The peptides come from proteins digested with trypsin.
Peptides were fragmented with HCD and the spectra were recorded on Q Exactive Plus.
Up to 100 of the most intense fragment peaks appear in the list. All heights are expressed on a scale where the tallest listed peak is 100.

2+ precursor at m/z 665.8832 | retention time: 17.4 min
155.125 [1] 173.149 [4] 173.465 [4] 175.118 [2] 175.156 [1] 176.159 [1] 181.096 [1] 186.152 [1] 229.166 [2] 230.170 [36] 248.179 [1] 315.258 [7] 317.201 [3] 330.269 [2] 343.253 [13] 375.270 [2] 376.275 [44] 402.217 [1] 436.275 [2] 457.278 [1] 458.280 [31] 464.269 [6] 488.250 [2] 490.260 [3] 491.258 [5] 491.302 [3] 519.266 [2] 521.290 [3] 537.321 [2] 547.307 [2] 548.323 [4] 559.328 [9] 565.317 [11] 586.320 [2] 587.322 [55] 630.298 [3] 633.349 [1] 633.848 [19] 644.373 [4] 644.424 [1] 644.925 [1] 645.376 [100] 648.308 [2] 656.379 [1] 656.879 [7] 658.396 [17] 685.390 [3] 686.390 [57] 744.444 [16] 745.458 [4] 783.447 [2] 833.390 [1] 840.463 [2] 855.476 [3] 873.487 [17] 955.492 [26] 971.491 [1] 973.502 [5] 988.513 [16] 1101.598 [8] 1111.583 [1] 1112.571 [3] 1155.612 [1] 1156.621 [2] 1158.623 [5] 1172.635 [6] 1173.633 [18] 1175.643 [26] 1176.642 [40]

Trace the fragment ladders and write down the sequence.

The 2+ precursor at m/z 665.8832 corresponds to a neutral mass of 1329.752 Da.

The y series goes from the C-terminus, and its starting value is water plus a proton (19.018):
y1 376.275: +357.257 = K(+229.16)
y2 491.302: +115.027 = D
y3 548.323: +57.021 = G
y4 645.376: +97.053 = P
y5 744.444: +99.068 = V
y6 873.487: +129.043 = E
y7 988.513: +115.026 = D
Last y ion to whole peptide (MH+): 342.25 = L/I with the terminal +229.16

b series from the N-terminal end, starting value H+ (1.007):
b1 343.253: +342.246 = L/I with the terminal +229.16
b2 458.280: +115.027 = D
b3 587.322: +129.042 = E
b4 686.390: +99.068 = V
b5 783.447: +97.057 = P
b6 840.463: +57.016 = G
b7 955.492: +115.029 = D
Beyond the last b ion, up to the whole peptide (MH+, less water): 357.26 = K(+229.16)

So the match is (+229.16)-LDEVPGDK(+229.16), and its mass works out to 1329.755 Da. The mass differences alone cannot distinguish L from I.

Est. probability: 0.99
Labelled peaks: 230.170 [cleaved tag] | 315.258 [a1] | 343.253 [b1] | 376.275 [y1] | 458.280 [b2] | 491.302 [y2] | 548.323 [y3] | 559.328 [a3] | 587.322 [b3] | 645.376 [y4] | 656.879 [precursor-H2O 2+] | 658.396 [a4] | 686.390 [b4] | 744.444 [y5] | 783.447 [b5] | 840.463 [b6] | 855.476 [y6-H2O] | 873.487 [y6] | 955.492 [b7] | 971.491 [y7-NH3] | 988.513 [y7]